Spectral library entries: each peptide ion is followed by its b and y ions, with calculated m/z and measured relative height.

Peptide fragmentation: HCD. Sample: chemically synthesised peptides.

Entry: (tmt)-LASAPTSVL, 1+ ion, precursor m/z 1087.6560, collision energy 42
231.170	40	y2
343.254	819	b1
414.291	919	b2
501.323	999	b3
572.361	240	b4
669.413	30	b5
770.461	30	b6
857.493	10	b7

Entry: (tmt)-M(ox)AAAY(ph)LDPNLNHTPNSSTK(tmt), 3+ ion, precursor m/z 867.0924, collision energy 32
376.276	70	y1
377.206	50	b1
431.745	20	y6(2+)
448.243	40	b2
477.323	40	y2
482.269	40	y7(2+)
519.280	50	b3
550.799	70	y8(2+)
564.355	40	y3
590.317	40	b4
607.820	40	y9(2+)
651.387	60	y4
664.362	20	y10(2+)
721.383	20	y11(2+)
765.430	50	y5
769.910	679	y12(2+)
818.873	100	b12(2+)
827.423	30	y13(2+)
833.347	40	b5
862.483	999	y6
869.397	70	b13(2+)
946.431	30	b6
963.531	220	y7
1061.458	460	b7
1100.590	50	y8
1214.633	30	y9
1272.553	30	b9
1385.637	20	b10
1499.680	30	b11

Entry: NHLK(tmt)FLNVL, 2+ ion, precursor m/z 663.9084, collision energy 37
132.102	150	y1
231.170	140	y2
252.109	999	b2
361.729	490	b4(2+)
365.193	280	b3
435.263	400	b5(2+)
491.805	430	b6(2+)
548.827	390	b7(2+)
598.361	839	b8(2+)
869.519	70	b5
962.624	160	y6
1075.708	90	y7

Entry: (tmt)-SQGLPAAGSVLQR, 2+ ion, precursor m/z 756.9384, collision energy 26
175.119	230	y1
303.178	26	y2
317.202	154	b1
416.262	26	y3
445.261	179	b2
502.282	154	b3
615.366	897	b4
659.383	77	y6
730.421	77	y7
783.456	102	b6
801.458	26	y8
854.493	102	b7
898.510	999	y9
911.515	26	b8
998.547	77	b9
1011.595	77	y10
1068.616	205	y11
1097.615	154	b10
1196.675	154	y12
1210.699	102	b11
1338.758	154	b12

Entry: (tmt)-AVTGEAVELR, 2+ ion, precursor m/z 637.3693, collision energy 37
175.119	999	y1
288.203	839	y2
301.207	410	b1
400.276	220	b2
417.246	80	y3
501.323	170	b3
558.345	110	b4
587.351	270	y5
687.387	649	b5
716.394	50	y6
758.425	859	b6
773.415	200	y7
857.493	440	b7
874.463	280	y8
973.531	300	y9
986.536	609	b8

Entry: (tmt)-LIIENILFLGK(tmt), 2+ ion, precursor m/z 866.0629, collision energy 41
343.254	999	b1
376.276	220	y1
433.297	440	y2
456.338	739	b2
546.381	290	y3
569.422	300	b3
693.450	270	y4
698.465	390	b4
806.534	210	y5
812.508	579	b5
919.618	50	y6
925.592	250	b6
1033.661	60	y7
1038.676	160	b7
1162.703	50	y8
1185.745	60	b8
1275.787	50	y9
1298.828	10	b9
1388.871	20	y10

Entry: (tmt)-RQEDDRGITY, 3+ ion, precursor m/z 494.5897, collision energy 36
182.081	999	y1
193.639	239	b1(2+)
257.669	87	b2(2+)
283.129	586	y2
322.190	239	b3(2+)
379.703	912	b4(2+)
386.271	152	b1
437.217	934	b5(2+)
543.778	152	b7(2+)
600.320	65	b8(2+)
609.336	369	y5
724.362	630	y6
758.399	130	b4
839.389	217	y7
873.426	174	b5
968.432	109	y8
1096.491	87	y9

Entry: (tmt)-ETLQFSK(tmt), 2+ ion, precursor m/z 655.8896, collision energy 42
359.213	999	b1
376.276	559	y1
460.260	789	b2
463.308	579	y2
573.345	420	b3
610.376	410	y3
701.403	509	b4
738.435	210	y4
848.472	120	b5
851.519	110	y5
935.504	70	b6
952.567	120	y6